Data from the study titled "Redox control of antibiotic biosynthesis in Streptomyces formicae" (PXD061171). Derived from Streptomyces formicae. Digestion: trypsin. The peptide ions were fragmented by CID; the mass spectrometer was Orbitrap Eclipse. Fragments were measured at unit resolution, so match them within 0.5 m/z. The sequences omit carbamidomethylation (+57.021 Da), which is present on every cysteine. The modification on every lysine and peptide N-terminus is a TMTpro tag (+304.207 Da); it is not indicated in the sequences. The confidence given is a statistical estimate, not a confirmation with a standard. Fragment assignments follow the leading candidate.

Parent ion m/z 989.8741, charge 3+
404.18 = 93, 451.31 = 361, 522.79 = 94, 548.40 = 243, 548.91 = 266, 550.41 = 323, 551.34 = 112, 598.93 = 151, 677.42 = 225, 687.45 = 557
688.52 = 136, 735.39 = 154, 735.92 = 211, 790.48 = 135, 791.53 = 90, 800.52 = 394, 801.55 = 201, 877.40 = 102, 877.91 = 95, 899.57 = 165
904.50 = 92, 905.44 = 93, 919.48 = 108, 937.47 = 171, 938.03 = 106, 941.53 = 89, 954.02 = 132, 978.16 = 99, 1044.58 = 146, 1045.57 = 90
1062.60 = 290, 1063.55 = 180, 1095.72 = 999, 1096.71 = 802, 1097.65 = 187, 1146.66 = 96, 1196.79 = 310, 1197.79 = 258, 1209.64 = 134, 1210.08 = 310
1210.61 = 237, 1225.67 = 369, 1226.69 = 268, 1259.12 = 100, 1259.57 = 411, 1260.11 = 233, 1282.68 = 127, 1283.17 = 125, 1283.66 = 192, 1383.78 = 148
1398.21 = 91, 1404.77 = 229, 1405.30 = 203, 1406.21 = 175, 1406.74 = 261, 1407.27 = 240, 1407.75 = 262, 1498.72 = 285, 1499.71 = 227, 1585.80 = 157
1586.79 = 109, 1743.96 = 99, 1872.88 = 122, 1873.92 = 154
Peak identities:
| m/z | ion |
|---|---|
| 404.18 | b1 |
| 451.31 | y1 |
| 548.40 | y7^2 |
| 550.41 | y2 |
| 551.34 | y2 isotope |
| 598.93 | y8^2 |
| 677.42 | b4 |
| 687.45 | y3 |
| 688.52 | y3 isotope |
| 790.48 | b5 |
| 791.53 | b5 isotope |
| 800.52 | y4 |
| 801.55 | y4 isotope |
| 877.40 | b14-H2O^2 |
| 899.57 | y5 |
| 904.50 | b6 |
| 954.02 | y14^2 |
| 1044.58 | b8-H2O |
| 1062.60 | b8 |
| 1063.55 | b8 isotope |
| 1095.72 | y7 |
| 1096.71 | y7 isotope |
| 1196.79 | y8 |
| 1197.79 | y8 isotope |
| 1210.08 | b20^2 |
| 1225.67 | b9 |
| 1226.69 | b9 isotope |
| 1259.57 | b21^2 |
| 1283.17 | y21^2 |
| 1383.78 | b11 |
| 1498.72 | b12 |
| 1499.71 | b12 isotope |
| 1585.80 | b13 |
| 1586.79 | b13 isotope |
| 1872.88 | b15 |
| 1873.92 | b15 isotope |
Plausible peptides:
  VASDINSAYGTDSWTPVVLHVK (0.99)
Elemental formula: C122[13C]14H213N29[15N]4O40 | Monoisotopic mass: 2966.5999 Da | Explained intensity: 67% | Cleavages seen: 16 of 21 | Protein's organism: Streptomyces formicae | Measured neutral mass: 2966.600 Da | Order taken from the database: A2-D4, S7-A8, G10-T11, P16-V17